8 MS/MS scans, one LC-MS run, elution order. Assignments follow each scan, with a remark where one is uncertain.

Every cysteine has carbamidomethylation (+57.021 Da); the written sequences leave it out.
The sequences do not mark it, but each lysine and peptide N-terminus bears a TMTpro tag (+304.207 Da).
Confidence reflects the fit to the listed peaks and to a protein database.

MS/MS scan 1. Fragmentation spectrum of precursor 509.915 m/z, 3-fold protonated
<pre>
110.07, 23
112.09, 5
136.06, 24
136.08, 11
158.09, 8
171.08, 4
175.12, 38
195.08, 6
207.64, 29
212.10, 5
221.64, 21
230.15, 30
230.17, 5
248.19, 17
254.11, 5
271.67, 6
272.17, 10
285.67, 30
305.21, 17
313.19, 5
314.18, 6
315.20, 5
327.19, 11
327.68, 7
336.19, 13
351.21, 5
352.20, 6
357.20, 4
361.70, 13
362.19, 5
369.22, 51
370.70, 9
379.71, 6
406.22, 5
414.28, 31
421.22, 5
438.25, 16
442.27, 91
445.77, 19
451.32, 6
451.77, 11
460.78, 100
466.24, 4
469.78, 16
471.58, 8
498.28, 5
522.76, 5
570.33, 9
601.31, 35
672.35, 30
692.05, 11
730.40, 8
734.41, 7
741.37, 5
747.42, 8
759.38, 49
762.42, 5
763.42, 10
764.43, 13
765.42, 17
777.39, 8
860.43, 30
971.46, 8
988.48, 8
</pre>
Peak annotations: {"b(1)": 442.27, "y(3)": 369.22, "y(7)-H3PO4": 759.38, "y(1)": 175.12, "y(5)-H3PO4": 601.31, "a(1)": 414.28, "y(8)-H3PO4": 860.43, "b(2)^2+": 285.67, "y(6)-H3PO4": 672.35, "immonium H": 110.07, "b(1)^2+": 221.64, "cleaved tag": 305.21, "y(4)-H3PO4": 438.25, "b(3)^2+": 336.19, "b(3)-H2O^2+": 327.19, "immonium Y": 136.08, "y(2)": 272.17, "b(2)": 570.33, "b(4)-H2O^2+": 370.70, "y(1)-NH3": 158.09, "y(9)-H3PO4": 988.48, "b(3)-NH3^2+": 327.68, "y(3)-NH3": 352.20, "b(4)^2+": 379.71, "b(5)-H2O^2+": 406.22, "immonium R-NH3": 112.09, "y(3)-H2O": 351.21}
Peptide matches:
1. HQTSAYS(ph)PPR - 99%
Formula: C57[13C]7H100N17[15N]2O22P
Backbone bonds with an ion: 7 of 9

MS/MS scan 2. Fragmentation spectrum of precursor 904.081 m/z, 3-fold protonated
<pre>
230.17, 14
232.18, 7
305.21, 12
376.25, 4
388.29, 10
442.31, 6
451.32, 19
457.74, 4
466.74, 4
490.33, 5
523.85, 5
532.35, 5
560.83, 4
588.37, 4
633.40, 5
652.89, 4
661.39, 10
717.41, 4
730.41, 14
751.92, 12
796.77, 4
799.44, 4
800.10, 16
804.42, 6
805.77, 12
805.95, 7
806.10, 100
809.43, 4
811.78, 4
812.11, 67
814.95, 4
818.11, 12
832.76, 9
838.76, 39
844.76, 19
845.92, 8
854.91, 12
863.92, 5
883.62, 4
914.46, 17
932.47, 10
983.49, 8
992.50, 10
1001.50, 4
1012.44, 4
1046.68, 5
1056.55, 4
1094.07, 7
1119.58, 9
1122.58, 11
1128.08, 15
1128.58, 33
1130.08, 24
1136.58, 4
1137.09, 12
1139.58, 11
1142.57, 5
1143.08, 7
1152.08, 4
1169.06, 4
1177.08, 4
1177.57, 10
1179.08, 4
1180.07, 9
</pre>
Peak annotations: {"y(1)": 451.32, "b(4)-H3PO4": 730.41, "y(7)-H3PO4^2+": 751.92, "cleaved tag": 305.21, "b(3)": 661.39, "y(2)^2+": 442.31, "b(2)": 532.35, "y(3)^2+": 523.85, "a(3)": 633.40, "y(3)": 1046.68, "y(5)^2+": 652.89, "b(1)": 376.25, "y(4)^2+": 588.37, "y(2)": 883.62, "b(6)-H3PO4": 1012.44, "y(6)^2+": 717.41, "y(8)-H3PO4^2+": 809.43}
Peptide matches:
1. ARES(ph)S(ph)DS(ph)EEEYKK - 98%
Formula: C87[13C]21H178N21[15N]6O46P3
Backbone bonds with an ion: 9 of 12

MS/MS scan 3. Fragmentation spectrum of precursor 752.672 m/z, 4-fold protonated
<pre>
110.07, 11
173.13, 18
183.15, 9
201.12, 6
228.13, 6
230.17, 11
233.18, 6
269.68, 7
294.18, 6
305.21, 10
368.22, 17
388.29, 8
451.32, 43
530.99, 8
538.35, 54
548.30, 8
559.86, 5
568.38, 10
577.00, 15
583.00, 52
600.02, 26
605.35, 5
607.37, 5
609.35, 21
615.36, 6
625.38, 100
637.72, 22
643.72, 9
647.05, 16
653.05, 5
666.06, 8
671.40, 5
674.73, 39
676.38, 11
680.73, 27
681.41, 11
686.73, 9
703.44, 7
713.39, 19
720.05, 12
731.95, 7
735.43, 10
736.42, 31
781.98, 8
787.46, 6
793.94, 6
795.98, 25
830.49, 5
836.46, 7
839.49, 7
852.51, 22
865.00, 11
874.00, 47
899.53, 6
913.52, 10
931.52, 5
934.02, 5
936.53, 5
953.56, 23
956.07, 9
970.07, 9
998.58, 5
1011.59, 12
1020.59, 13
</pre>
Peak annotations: {"y(3)": 625.38, "y(2)": 538.35, "b(10)-H3PO4^2+": 874.00, "y(1)": 451.32, "y(4)-NH3": 736.42, "b(8)^2+": 795.98, "y(6)": 953.56, "y(5)": 852.51, "internal TV-CO": 173.13, "y(4)-H2O^2+": 368.22, "y(4)-H2O": 735.43, "cleaved tag": 305.21, "b(4)^2+": 568.38, "b(8)^3+": 530.99, "y(2)^2+": 269.68, "b(3)": 703.44, "b(9)^2+": 839.49, "b(7)^2+": 731.95, "b(8)-NH3^2+": 787.46, "internal TV": 201.12, "internal VQ": 228.13, "b(4)-NH3^2+": 559.86, "y(3)-H2O": 607.37, "y(6)-NH3": 936.53, "b(9)-H2O^2+": 830.49}
Peptide matches:
1. RLEKPETQSS(ph)PITVQSSK - 85%
2. RLEKPETQS(ph)SPITVQSSK - 15%
Same sequence; the site is what is uncertain.
Formula: C109[13C]21H223N28[15N]6O43P
Backbone bonds with an ion: 10 of 17

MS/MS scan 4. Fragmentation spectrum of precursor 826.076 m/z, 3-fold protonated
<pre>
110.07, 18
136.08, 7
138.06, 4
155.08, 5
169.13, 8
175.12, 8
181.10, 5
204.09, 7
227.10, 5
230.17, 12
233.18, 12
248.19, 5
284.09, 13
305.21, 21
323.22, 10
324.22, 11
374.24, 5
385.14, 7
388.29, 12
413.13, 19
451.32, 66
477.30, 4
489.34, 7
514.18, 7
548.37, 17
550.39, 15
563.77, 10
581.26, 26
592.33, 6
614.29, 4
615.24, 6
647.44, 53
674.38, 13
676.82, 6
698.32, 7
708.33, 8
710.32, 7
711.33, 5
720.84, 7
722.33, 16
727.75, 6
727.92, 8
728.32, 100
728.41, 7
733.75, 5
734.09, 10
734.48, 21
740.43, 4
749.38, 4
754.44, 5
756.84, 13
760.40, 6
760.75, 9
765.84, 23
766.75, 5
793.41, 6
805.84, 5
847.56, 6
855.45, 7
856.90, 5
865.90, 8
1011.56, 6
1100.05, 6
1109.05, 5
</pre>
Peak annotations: {"y(1)": 451.32, "y(3)": 647.44, "b(11)-H3PO4^2+": 765.84, "y(4)": 734.48, "cleaved tag": 305.21, "b(10)-H3PO4^2+": 722.33, "y(2)": 550.39, "y(3)^2+": 324.22, "b(7)-H3PO4^2+": 563.77, "b(13)-H3PO4^2+": 865.90, "immonium Y": 136.08, "y(5)": 847.56, "b(8)-H3PO4^2+": 614.29}
Peptide matches:
1. RDYTGCS(ph)TSESLSPVK via the M+1 peak - 75%
2. RDYT(ph)GCSTSESLSPVK via the M+1 peak - 15%
Same sequence; the site is what is uncertain.

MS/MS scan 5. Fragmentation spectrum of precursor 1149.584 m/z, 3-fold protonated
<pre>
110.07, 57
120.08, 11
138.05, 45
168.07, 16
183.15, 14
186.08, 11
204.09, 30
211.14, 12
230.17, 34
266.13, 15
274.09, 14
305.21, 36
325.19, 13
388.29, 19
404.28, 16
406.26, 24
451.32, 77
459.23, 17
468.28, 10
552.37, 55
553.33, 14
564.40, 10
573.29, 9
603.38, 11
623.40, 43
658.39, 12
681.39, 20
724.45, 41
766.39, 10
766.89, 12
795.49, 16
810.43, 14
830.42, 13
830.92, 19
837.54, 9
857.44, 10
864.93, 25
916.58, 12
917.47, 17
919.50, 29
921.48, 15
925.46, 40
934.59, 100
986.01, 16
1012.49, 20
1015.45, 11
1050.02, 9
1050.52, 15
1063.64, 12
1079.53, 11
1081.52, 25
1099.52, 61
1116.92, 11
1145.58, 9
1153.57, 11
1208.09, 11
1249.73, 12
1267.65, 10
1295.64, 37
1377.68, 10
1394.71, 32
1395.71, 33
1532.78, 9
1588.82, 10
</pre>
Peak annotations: {"y(6)": 934.59, "y(1)": 451.32, "b(7)": 1099.52, "immonium H": 110.07, "y(2)": 552.37, "y(3)": 623.40, "y(4)": 724.45, "b(5)": 925.46, "b(9)": 1295.64, "cleaved tag": 305.21, "b(10) isotope": 1395.71, "b(10)": 1394.71, "b(13)-H3PO4^2+": 864.93, "b(7)-H2O": 1081.52, "b(1)": 406.26, "b(3)": 681.39, "b(6)": 1012.49, "b(12)^2+ isotope": 830.92, "internal HQ": 266.13, "b(16)-H3PO4^2+ isotope": 1050.52, "b(14)-H3PO4^2+": 921.48, "b(4)": 810.43, "internal PL-CO": 183.15, "b(2)": 553.33, "b(12)^2+": 830.42, "internal PL": 211.14, "y(7)": 1063.64, "y(6)-H2O": 916.58, "b(11)^2+ isotope": 766.89, "y(9)": 1249.73, "immonium F": 120.08, "a(9)": 1267.65, "b(10)-NH3": 1377.68, "b(11)^2+": 766.39, "b(16)-H3PO4^2+": 1050.02, "y(5)": 837.54}
Peptide matches:
1. TFQEDSSPVVHQS(ph)LQEVSEPLTATK via the M+1 peak - 95%
Formula: C135[13C]14H240N33[15N]4O53P
Backbone bonds with an ion: 19 of 24

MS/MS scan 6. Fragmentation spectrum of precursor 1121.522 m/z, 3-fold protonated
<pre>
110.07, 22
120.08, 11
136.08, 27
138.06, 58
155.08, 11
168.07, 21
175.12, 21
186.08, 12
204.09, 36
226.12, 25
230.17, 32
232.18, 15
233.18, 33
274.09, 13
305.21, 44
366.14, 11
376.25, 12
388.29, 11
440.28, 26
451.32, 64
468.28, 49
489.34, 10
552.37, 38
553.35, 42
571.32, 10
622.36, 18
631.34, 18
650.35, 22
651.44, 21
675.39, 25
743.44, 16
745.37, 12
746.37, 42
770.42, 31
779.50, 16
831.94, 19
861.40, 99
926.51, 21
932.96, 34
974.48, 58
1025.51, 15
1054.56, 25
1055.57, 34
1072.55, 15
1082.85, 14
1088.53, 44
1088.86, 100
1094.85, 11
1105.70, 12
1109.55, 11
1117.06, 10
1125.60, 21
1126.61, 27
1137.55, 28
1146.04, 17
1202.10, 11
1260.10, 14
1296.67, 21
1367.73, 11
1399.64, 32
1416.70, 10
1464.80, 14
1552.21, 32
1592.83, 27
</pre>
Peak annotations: {"prec-H3PO4^3+ isotope": 1088.86, "b(4)": 861.40, "y(1)": 451.32, "b(5)": 974.48, "b(1)": 468.28, "cleaved tag": 305.21, "prec-H3PO4^3+": 1088.53, "y(7)^2+": 553.35, "b(3)": 746.37, "y(2)": 552.37, "y(14)-H3PO4^2+": 932.96, "b(8)": 1399.64, "b(6)": 1137.55, "immonium Y": 136.08, "a(1)": 440.28, "y(9)^2+": 675.39, "y(3)": 651.44, "y(12)-H3PO4^2+": 831.94, "b(2)": 631.34, "y(4)": 779.50, "y(10)": 1464.80, "y(7)": 1105.70, "immonium F": 120.08, "a(6)": 1109.55}
Peptide matches:
1. YYDDIYFDSDS(ph)EDEDRAVQVTK via the M+1 peak - 90%
2. YYDDIYFDS(ph)DSEDEDRAVQVTK via the M+1 peak - 5%
Same sequence; the site is what is uncertain.
Formula: C132[13C]14H216N29[15N]4O55P
Backbone bonds with an ion: 14 of 21

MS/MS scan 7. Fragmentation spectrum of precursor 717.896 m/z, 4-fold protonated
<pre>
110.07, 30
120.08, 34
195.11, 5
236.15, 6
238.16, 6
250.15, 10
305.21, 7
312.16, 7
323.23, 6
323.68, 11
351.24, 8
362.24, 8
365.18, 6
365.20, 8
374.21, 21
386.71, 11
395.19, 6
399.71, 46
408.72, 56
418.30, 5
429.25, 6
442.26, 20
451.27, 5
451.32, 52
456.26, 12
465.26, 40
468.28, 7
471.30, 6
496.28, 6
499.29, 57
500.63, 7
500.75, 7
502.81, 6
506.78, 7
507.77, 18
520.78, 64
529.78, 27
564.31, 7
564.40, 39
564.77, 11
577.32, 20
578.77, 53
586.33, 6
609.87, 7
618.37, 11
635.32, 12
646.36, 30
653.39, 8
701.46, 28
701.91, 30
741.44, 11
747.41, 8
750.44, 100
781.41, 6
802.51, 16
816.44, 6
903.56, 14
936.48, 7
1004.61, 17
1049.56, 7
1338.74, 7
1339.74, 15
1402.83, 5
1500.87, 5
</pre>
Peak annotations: {"y(11)^2+": 750.44, "b(2)": 499.29, "b(5)-H3PO4^2+": 408.72, "b(7)^2+": 578.77, "y(1)": 451.32, "b(6)-H3PO4^2+": 465.26, "y(2)": 564.40, "immonium F": 120.08, "b(3)": 646.36, "y(10)^2+": 701.91, "immonium H": 110.07, "y(3)": 701.46, "b(7)-H3PO4^2+": 529.78, "b(4)^2+": 374.21, "y(6)": 1004.61, "y(4)": 802.51, "y(5)": 903.56, "b(8)^2+": 635.32, "b(3)^2+": 323.68, "a(3)": 618.37, "y(11)-H2O^2+": 741.44, "b(2)^2+": 250.15, "y(3)^2+": 351.24, "y(9)^2+": 653.39, "b(4)": 747.41, "b(1)": 362.24, "b(4)-H2O^2+": 365.20, "y(11)^3+": 500.63, "y(10)^3+": 468.28, "cleaved tag": 305.21, "y(8)^2+": 609.87, "internal PPSTL": 496.28, "y(6)^2+": 502.81, "a(2)": 471.30, "b(5)-H3PO4": 816.44, "b(8)-H3PO4^2+": 586.33, "y(10)": 1402.83, "internal PP": 195.11}
Peptide matches:
1. GHFTS(ph)LELVPPSTLTTTHLK via the M+1 peak - 98%
Formula: C115[13C]14H210N27[15N]4O39P
Backbone bonds with an ion: 16 of 19

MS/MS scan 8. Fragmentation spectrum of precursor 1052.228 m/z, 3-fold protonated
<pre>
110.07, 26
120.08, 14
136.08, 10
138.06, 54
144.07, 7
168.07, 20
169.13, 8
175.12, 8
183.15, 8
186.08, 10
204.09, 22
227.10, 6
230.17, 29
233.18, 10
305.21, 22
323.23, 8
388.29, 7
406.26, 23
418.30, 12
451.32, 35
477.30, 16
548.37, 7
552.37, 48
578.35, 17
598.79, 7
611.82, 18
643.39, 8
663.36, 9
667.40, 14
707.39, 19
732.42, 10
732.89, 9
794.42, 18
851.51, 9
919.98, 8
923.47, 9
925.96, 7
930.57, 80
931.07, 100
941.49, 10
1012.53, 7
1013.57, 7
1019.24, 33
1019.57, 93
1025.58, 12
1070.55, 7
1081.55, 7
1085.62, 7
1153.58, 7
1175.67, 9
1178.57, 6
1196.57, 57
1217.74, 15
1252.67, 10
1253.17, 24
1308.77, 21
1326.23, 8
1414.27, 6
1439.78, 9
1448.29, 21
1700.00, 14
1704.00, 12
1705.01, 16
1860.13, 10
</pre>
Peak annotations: {"y(14)^2+ isotope": 931.07, "prec-H3PO4^3+ isotope": 1019.57, "y(14)^2+": 930.57, "b(9)-H3PO4": 1196.57, "y(2)": 552.37, "y(1)": 451.32, "prec-H3PO4^3+": 1019.24, "b(21)-H3PO4^2+ isotope": 1253.17, "b(1)": 406.26, "cleaved tag": 305.21, "b(4)": 707.39, "b(5)": 794.42, "b(3)": 578.35, "b(2)": 477.30, "y(9)": 1217.74, "immonium F": 120.08, "y(3)": 667.40, "b(6)": 941.49, "immonium Y": 136.08, "y(14)": 1860.13, "b(21)-H3PO4^2+": 1252.67, "y(5)": 851.51, "b(6)-H2O": 923.47, "internal PILYR": 643.39, "b(14)-H3PO4^2+": 919.98, "b(7)": 1012.53, "b(8)-H3PO4": 1081.55}
Peptide matches:
1. TATESFAS(ph)DPILYRPVAVALDTK via the M+1 peak - 99%
Formula: C127[13C]14H228N29[15N]4O45P
Backbone bonds with an ion: 13 of 22

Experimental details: Material from Homo sapiens was analysed. Sample conditions: strain: HEC-50B; material: cells; time: 12 days culture; extract: phosphopeptides (Fe-NTA enrichment); mixed conditions: wild type and MAPK14 knockout, 2D monolayer and 3D spheroid; fraction: 2. Protease used: trypsin. Recorded with HCD fragmentation (instrument: Orbitrap Exploris 480).